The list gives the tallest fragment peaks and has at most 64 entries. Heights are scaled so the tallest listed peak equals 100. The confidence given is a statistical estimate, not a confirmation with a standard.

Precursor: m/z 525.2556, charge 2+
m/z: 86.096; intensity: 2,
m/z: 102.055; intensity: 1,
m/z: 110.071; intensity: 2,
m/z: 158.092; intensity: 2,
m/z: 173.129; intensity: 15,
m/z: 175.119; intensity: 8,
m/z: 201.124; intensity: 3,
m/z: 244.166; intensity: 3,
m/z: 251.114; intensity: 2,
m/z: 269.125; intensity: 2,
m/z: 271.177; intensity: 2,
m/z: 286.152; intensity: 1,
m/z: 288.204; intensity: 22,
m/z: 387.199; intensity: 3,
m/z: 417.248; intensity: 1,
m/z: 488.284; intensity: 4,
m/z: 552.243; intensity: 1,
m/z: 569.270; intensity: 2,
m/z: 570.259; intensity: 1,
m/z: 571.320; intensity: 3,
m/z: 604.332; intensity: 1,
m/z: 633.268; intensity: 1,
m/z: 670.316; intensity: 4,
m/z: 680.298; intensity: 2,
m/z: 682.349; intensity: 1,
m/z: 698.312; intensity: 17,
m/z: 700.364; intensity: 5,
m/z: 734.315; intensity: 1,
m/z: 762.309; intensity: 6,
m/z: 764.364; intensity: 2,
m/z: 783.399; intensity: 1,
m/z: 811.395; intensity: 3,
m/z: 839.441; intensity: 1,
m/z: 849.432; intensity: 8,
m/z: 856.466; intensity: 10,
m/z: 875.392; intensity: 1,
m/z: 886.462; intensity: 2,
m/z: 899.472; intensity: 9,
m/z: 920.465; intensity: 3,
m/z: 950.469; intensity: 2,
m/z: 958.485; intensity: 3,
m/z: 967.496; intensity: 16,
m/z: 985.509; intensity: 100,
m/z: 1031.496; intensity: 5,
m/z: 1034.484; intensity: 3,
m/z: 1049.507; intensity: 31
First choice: EREM[+15.9949]AEIR
Confidence: 99%
Also possible: none close
Formula: C41H72N14O16S | Monoisotopic mass: 1048.4971 Da | Precursor error: -0.5 ppm | Share of listed intensity explained: 42% | Bonds covered: 6 of 7 | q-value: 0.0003 | Residues whose order the peaks leave open: E3-M4
Annotation: {"immonium L/I": 86.096, "a1": 102.055, "y1-NH3": 158.092, "y1": 175.119, "b2-NH3": 269.125, "y2-NH3": 271.177, "b2": 286.152, "y2": 288.204, "a3": 387.199, "y3": 417.248, "y4": 488.284, "b5-CH4SO": 569.270, "y5-CH4SO": 571.320, "b5": 633.268, "b6-CH4SO": 698.312, "y6-CH4SO": 700.364, "a6": 734.315, "b6": 762.309, "y6": 764.364, "b7-CH4SO": 811.395, "y7-CH4SO": 856.466, "b7": 875.392, "y7": 920.465, "precursor": 1049.507}

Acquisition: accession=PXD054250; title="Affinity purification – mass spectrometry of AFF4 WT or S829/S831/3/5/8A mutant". Derived from Homo sapiens. Sample details: strain: HEK293T; material: cells; treatment: insulin; dose: 100 nM; time: 30 min; extract: anti-FLAG immunoprecipitation. Enzymatic digestion was performed using trypsin. Instrument = Orbitrap Fusion Lumos. Processing: isotope clusters collapsed and converted to charge 1; other peaks left as measured.